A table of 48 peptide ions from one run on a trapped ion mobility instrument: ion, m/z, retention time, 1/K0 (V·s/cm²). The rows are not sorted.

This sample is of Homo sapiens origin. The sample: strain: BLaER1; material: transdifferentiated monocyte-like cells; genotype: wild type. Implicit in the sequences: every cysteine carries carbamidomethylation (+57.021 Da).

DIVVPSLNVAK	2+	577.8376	64.8	0.882
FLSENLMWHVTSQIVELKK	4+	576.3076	82.5	0.810
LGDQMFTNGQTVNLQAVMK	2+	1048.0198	76.2	1.182
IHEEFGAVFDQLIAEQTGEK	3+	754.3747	83.3	0.914
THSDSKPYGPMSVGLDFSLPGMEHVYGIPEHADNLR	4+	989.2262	80.0	1.082
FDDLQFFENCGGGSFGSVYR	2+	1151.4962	84.0	1.238
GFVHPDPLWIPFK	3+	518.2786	78.9	0.786
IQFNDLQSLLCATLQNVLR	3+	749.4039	95.3	0.999
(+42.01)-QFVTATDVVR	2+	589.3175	56.3	0.909
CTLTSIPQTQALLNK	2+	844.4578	62.9	1.085
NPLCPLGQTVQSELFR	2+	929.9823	79.7	1.120
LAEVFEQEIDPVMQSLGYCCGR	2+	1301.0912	88.5	1.321
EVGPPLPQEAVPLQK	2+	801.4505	60.1	1.033
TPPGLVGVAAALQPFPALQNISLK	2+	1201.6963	92.0	1.299
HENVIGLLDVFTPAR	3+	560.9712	83.1	0.867
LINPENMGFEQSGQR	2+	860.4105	55.0	1.063
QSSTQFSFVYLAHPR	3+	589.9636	63.4	0.869
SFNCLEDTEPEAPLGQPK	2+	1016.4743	58.5	1.135
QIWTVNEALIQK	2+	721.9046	67.1	0.991
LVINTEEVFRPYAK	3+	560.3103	64.3	0.864
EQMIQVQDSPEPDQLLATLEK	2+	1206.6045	84.5	1.260
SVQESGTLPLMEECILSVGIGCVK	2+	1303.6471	89.5	1.324
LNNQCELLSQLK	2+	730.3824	55.0	0.995
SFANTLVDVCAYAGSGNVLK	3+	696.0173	79.8	0.968
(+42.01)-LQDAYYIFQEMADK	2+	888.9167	90.1	1.088
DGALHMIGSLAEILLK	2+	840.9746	94.0	1.094
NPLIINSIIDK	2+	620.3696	69.3	0.915
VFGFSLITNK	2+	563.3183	74.2	0.872
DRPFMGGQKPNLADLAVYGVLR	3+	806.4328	79.1	0.963
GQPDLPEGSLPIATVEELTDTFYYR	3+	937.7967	94.7	1.013
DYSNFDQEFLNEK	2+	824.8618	68.1	1.040
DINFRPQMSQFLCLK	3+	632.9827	80.4	0.835
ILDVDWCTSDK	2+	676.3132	57.3	0.948
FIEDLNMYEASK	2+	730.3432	60.4	0.980
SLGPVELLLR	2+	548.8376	79.6	0.874
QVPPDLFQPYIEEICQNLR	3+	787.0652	91.4	0.979
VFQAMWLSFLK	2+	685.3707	90.0	0.963
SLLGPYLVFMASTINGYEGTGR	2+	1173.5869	94.7	1.261
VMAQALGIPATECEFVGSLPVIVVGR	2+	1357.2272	90.6	1.361
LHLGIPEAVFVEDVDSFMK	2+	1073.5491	90.1	1.210
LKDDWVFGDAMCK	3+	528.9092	61.9	0.772
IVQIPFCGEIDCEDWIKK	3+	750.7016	78.4	0.918
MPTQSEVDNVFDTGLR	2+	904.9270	70.0	1.147
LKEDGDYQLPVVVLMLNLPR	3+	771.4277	92.6	0.927
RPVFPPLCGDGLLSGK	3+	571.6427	69.1	0.832
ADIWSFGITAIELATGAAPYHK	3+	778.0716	95.2	1.024
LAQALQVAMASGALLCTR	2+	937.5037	82.4	1.148
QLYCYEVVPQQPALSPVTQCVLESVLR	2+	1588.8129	91.6	1.462